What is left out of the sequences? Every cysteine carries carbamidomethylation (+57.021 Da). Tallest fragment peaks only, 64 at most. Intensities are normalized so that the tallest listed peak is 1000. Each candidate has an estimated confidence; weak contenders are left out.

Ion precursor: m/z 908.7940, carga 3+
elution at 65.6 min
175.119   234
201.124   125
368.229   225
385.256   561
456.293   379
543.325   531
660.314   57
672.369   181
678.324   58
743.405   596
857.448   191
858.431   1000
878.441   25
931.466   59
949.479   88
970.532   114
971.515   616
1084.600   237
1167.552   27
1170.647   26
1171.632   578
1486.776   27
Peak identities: {"y1": 175.119, "y3": 385.256, "y4": 456.293, "y5": 543.325, "y6": 672.369, "y7": 743.405, "y8": 858.431, "y9": 971.515, "y10": 1084.600, "y11": 1171.632, "y14": 1486.776, "b6": 678.324, "b8": 878.441, "b9": 949.479, "b11": 1167.552, "y3-NH3": 368.229, "b6-H2O": 660.314, "b9-H2O": 931.466, "int(SL)": 201.124}
Best hit: VAGTWYSLAM(+15.99)AASDISLLDAQ(+0.98)SAPLR (99%)
Chemical formula: C120H190N30O40S; Precursor error: +4.6 ppm; Intensity explained: 94%; Bond coverage: 15 of 25; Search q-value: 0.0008; Neutral mass: 2723.360 Da; Order not shown by the fragments: V1-Y6, S7-L8, M10-A11, S13-I15, P24-L25

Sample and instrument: Proteins were subjected to digestion with trypsin. Acquisition was done on Q Exactive HF.